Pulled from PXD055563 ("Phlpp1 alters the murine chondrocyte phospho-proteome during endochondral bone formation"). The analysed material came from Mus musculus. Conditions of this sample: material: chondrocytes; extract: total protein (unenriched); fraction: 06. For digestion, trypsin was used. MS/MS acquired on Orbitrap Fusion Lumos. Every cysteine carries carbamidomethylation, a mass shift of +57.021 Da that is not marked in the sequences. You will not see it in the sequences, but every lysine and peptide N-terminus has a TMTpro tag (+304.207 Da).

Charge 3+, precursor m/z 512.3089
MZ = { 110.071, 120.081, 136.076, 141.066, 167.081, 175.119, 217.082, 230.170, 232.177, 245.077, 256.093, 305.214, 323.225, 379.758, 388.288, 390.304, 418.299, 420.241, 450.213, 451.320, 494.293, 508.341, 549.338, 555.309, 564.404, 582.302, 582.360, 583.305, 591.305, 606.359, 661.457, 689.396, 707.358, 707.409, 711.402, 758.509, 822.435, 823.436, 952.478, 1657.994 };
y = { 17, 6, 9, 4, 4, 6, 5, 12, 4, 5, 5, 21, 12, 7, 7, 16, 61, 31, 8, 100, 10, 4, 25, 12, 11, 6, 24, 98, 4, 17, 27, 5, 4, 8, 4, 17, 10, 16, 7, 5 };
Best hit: DYPPPPLK
P(correct): 99%
Alternatives: none
Calculated monoisotopic mass: 1533.9052 Da | Protein: RNA binding motif protein 6 (Rbm6, S4R1W5) | Location: 29-36 | Taxon: Mus musculus | Precursor neutral mass: 1533.905 Da | Residues whose order the peaks leave open: none
Assignments:
mz,ion
451.320,y1
583.305,b2
420.241,b1
661.457,y3
305.214,cleaved tag
758.509,y4
555.309,a2
564.404,y2
136.076,imm. Y
379.758,y4²⁺